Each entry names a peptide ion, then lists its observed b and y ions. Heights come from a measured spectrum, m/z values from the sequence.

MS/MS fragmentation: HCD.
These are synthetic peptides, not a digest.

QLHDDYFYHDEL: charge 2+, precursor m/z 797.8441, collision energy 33
(242.1499,113) b2
(379.2088,246) b3
(494.2358,69) b4
(513.2303,999) y4
(667.7755,94) b10++
(676.2937,362) y5
(677.2728,457) y10++
(772.3260,130) b6
(823.3621,81) y6
(919.3945,270) b7
(986.4254,176) y7
(1082.4578,172) b8
(1101.4524,237) y8
(1216.4794,318) y9
(1353.5382,294) y10

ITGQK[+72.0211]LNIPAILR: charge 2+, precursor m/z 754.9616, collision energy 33
(175.1190,150) y1
(215.1390,192) b2
(272.1605,13) b3
(288.2030,141) y2
(400.2191,73) b4
(401.2871,33) y3
(472.3242,42) y4
(555.3557,9) y9++
(569.3770,999) y5
(600.3351,124) b5
(682.4610,235) y6
(713.4192,19) b6
(796.5040,855) y7
(827.4622,69) b7
(909.5880,842) y8
(940.5462,17) b8
(1109.7041,495) y9
(1221.7201,14) b11
(1237.7627,36) y10
(1294.7842,257) y11
(1395.8318,45) y12

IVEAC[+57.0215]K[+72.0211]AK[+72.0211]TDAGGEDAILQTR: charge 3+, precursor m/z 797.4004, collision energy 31
(175.1190,266) y1
(213.1598,438) b2
(276.1666,410) y2
(315.7003,3) y5++
(342.2024,217) b3
(351.2189,3) y6++
(404.2252,434) y3
(413.2395,127) b4
(422.7153,4) b7++
(473.2536,29) y8++
(517.3093,999) y4
(522.7733,214) b8++
(565.7936,21) y11++
(630.3933,515) y5
(694.8400,35) b12++
(701.4304,447) y6
(723.3506,3) b13++
(773.8890,24) y14++
(816.4574,674) y7
(909.4656,35) y16++
(945.5000,182) y8
(1002.5214,426) y9
(1024.9995,20) y18++
(1044.5394,12) b8
(1058.0173,10) b19++
(1059.5430,777) y10
(1089.5208,5) y19++
(1130.5801,308) y11
(1245.6069,200) y12
(1260.6140,19) b10
(1346.6547,164) y13
(1388.6726,52) b12
(1445.6941,15) b13
(1546.7708,34) y14
(1617.8079,13) y15

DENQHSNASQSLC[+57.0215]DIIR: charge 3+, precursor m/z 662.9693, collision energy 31
(175.1190,384) y1
(245.0768,169) b2
(288.2030,215) y2
(338.6760,159) y5++
(359.1198,18) b3
(395.2180,10) y6++
(401.2871,225) y3
(413.1597,155) b7++
(438.7340,40) y7++
(448.6783,109) b8++
(487.1783,41) b4
(492.1943,66) b9++
(516.3140,339) y4
(546.2793,23) y9++
(599.7396,49) b11++
(624.2372,115) b5
(676.3447,925) y5
(711.2693,111) b6
(789.4287,468) y6
(825.3122,60) b7
(850.3525,27) b15++
(871.9156,31) y15++
(876.4608,999) y7
(896.3493,279) b8
(983.3813,55) b9
(1004.5193,108) y8
(1091.5514,64) y9
(1311.5560,6) b12
(1363.6635,8) y12

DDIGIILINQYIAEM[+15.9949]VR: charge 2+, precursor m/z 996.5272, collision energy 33
(175.1190,156) y1
(231.0612,74) b2
(274.1874,56) y2
(344.1452,242) b3
(401.1667,999) b4
(421.2228,85) y3
(514.2507,620) b5
(550.2654,110) y4
(621.3025,222) y5
(627.3348,332) b6
(734.3865,140) y6
(740.4189,143) b7
(853.5029,28) b8
(897.4499,185) y7
(1025.5084,133) y8
(1095.6045,15) b10
(1139.5514,574) y9
(1252.6354,409) y10
(1365.7195,464) y11
(1478.8036,305) y12
(1648.9091,30) y14

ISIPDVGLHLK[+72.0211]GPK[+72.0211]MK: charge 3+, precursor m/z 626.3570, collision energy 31
(147.1128,277) y1
(201.1234,480) b2
(278.1533,40) y2
(314.2074,121) b3
(411.2602,20) b4
(466.7636,36) b9++
(473.2755,18) y7++
(526.2871,16) b5
(541.8050,69) y8++
(575.3221,57) y4
(598.3470,90) y9++
(623.3637,58) b11++
(626.8577,366) y10++
(632.3436,140) y5
(676.3920,55) y11++
(733.9054,105) y12++
(782.4318,999) y13++
(795.4611,22) b8
(800.4589,15) b14++
(832.4597,139) y6
(838.9738,38) y14++
(882.4899,147) y15++
(932.5200,45) b9
(945.5438,71) y7
(1082.6027,87) y8
(1252.7083,47) y10
(1563.8563,17) y13

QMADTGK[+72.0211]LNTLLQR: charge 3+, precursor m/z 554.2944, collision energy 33
(175.1190,999) y1
(260.1064,99) b2
(303.1775,253) y2
(331.1435,75) b3
(416.2616,581) y3
(446.1704,56) b4
(529.3456,445) y4
(547.2181,75) b5
(604.2396,102) b6
(630.3933,577) y5
(744.4363,937) y6
(804.3557,150) b7
(857.5203,484) y7

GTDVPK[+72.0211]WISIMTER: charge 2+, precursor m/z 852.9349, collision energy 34
(159.0764,37) b2
(175.1190,151) y1
(274.1034,390) b3
(304.1616,24) y2
(373.1718,41) b4
(405.2092,42) y3
(485.2556,61) b8++
(536.2497,105) y4
(649.3338,48) y5
(666.8527,211) y10++
(716.3868,15) y11++
(736.3658,302) y6
(849.4499,305) y7
(969.5040,17) b8
(1035.5292,577) y8
(1235.6453,134) y9
(1332.6980,999) y10

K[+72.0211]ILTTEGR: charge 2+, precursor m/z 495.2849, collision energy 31
(175.1190,36) y1
(232.1404,110) y2
(314.2074,236) b2
(338.6848,2) y6++
(361.1830,31) y3
(395.2269,2) y7++
(427.2915,60) b3
(462.2307,112) y4
(528.3392,7) b4
(563.2784,360) y5
(629.3868,1) b5
(676.3624,999) y6
(758.4294,2) b6
(789.4465,160) y7
(815.4509,1) b7

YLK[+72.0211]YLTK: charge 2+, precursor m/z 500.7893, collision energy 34
(147.1128,272) y1
(248.1605,313) y2
(277.1547,122) b2
(361.2445,270) y3
(419.2577,76) y6++
(477.2708,567) b3
(524.3079,368) y4
(640.3341,22) b4
(724.4240,999) y5
(837.5081,423) y6

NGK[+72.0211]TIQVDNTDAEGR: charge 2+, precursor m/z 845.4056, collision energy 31
(172.0717,94) b2
(175.1190,130) y1
(232.1404,251) y2
(361.1830,64) y3
(372.1878,999) b3
(432.2201,241) y4
(439.1859,41) y8++
(473.2354,226) b4
(547.2471,110) y5
(586.3195,48) b5
(609.2914,5) y11++
(648.2947,90) y6
(665.3177,1) b12++
(714.3781,24) b6
(759.8734,10) y13++
(762.3376,242) y7
(813.4465,26) b7
(877.3646,623) y8
(928.4734,5) b8
(976.4330,644) y9
(1042.5164,3) b9
(1104.4916,591) y10
(1143.5641,7) b10
(1217.5757,409) y11
(1258.5909,2) b11
(1318.6233,549) y12
(1329.6281,9) b12
(1518.7394,12) y13